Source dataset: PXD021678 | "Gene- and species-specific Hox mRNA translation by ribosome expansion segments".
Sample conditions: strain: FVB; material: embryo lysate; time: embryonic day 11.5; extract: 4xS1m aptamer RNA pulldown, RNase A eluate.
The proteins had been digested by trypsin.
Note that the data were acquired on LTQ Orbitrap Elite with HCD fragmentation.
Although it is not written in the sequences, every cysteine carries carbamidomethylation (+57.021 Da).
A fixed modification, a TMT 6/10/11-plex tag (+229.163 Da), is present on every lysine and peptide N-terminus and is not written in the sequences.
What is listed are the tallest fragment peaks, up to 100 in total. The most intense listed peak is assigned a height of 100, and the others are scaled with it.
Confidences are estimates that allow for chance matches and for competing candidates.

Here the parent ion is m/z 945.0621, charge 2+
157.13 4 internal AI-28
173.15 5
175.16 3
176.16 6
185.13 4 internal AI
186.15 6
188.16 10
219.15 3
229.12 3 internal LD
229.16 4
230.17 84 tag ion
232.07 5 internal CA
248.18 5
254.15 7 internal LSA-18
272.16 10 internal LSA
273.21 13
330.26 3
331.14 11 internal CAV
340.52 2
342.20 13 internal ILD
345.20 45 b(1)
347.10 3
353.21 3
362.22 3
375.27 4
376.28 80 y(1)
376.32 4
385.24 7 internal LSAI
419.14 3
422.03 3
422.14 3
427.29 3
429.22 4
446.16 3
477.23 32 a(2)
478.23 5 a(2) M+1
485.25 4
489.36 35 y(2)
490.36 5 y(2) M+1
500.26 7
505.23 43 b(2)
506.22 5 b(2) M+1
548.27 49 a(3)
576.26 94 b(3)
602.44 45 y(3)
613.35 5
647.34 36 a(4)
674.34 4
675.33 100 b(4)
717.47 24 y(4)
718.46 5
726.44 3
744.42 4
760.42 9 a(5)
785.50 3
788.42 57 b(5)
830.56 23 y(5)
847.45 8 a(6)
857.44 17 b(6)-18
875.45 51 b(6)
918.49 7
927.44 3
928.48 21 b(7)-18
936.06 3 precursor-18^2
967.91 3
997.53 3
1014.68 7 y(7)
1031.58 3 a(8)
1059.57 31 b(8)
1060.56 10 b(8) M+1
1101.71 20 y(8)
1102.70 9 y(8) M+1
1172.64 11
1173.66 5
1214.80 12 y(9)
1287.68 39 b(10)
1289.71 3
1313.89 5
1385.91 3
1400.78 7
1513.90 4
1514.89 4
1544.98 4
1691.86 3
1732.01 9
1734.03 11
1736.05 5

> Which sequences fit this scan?
- DCAVLSAILDLIK, 0.99

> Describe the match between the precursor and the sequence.
m/z (calc) = 945.0627; error = -0.7 ppm.

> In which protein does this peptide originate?
ATP-dependent DNA/RNA helicase DHX36 (Dhx36, Q8VHK9), residues 969 to 981.

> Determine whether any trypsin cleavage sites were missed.
No, none.

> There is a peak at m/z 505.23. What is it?
The identity of the m/z 505.23 peak is b(2): the first 2 residues (DC), charge 1+.